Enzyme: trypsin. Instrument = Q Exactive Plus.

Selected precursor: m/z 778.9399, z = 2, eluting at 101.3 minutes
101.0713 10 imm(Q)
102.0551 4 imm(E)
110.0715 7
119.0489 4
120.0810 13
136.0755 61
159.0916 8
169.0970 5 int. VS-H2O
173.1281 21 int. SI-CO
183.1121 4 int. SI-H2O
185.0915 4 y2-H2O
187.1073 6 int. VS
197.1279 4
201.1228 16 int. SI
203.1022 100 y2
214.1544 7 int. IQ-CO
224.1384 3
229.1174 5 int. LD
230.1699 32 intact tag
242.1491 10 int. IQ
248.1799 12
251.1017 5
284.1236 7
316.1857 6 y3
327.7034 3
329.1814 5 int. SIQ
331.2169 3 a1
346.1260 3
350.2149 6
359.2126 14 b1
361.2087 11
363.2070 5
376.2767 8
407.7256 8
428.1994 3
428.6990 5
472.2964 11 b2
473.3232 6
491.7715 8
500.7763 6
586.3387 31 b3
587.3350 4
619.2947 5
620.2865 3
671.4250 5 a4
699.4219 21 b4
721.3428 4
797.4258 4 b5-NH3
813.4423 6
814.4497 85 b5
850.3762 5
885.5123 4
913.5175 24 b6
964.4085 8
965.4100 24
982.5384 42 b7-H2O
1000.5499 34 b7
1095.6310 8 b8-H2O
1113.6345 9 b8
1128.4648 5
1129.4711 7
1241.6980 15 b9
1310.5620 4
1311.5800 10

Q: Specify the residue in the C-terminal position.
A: Serine (S).

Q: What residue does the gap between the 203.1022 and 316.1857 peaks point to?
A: The difference is 113.0835, which corresponds to leucine or isoleucine (L/I), residue mass 113.0841.

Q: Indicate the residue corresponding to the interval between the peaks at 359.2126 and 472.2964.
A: Subtraction gives 113.0838, which matches the residue mass of leucine or isoleucine (L/I) (113.0841).

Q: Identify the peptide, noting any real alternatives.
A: [TMT6plex]-ELNLDVSIQLPS
Conf.: almost certain